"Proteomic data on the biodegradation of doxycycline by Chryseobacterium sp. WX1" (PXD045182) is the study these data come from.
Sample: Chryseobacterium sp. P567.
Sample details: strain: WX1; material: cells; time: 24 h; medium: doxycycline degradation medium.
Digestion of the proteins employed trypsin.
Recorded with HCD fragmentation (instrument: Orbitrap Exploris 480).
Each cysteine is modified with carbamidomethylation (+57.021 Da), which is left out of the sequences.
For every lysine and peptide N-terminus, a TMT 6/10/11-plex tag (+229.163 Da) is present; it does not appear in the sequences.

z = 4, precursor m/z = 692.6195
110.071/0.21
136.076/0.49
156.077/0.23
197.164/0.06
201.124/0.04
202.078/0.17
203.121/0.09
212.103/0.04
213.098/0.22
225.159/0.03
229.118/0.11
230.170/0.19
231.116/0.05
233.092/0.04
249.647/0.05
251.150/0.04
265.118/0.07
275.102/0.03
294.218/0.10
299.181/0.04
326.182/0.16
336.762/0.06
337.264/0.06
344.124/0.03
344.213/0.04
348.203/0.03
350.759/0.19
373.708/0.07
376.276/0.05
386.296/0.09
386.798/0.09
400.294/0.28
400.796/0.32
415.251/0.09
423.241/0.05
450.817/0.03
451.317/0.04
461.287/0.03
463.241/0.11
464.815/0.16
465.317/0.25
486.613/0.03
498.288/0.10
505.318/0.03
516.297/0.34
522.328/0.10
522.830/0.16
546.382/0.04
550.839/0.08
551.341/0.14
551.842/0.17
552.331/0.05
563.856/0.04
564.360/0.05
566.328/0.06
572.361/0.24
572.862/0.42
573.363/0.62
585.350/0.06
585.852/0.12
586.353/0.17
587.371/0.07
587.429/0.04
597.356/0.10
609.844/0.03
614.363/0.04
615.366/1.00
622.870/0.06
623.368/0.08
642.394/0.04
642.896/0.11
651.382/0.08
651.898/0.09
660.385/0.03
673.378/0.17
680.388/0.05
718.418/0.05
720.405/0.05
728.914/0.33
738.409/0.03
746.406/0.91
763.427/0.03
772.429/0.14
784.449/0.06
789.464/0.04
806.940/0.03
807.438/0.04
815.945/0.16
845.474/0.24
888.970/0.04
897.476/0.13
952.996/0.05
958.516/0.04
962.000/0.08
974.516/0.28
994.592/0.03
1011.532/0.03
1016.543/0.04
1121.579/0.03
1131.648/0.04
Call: NATVMVEYSSPNTNKPLHLGH
Probability: 99%
PTMs: only the fixed ones
Elemental formula: C116[13C]8H197N31[15N]2O36S
Monoisotopic mass: 2766.4529 Da
Precursor error: -1.4 ppm
Explained intensity: 54%
Specificity: one end was not made by the enzyme
Marked peaks:
mz,ion
156.077,y1
213.098,y2
326.182,y3
463.241,y4
673.378,y6
623.368,y9++
680.388,y10++
728.914,y11++
772.429,y12++
815.945,y13++
897.476,y14++
962.000,y15++
1011.532,y16++
344.213,b1
415.251,b2
516.297,b3
615.366,b4
746.406,b5
845.474,b6
974.516,b7
614.363,y9-H2O++
720.405,y11-NH3++
763.427,y12-H2O++
806.940,y13-H2O++
807.438,y13-NH3++
888.970,y14-NH3++
952.996,y15-H2O++
498.288,b3-H2O
597.356,b4-H2O
587.371,a4
201.124,int TV
203.121,int VM-CO
212.103,int PN
229.118,int VE
231.116,int VM
251.150,int LH
348.203,int PLH
461.287,int PLHL
784.449,int PNTNK
110.071,imm H
136.076,imm Y
230.170,intact tag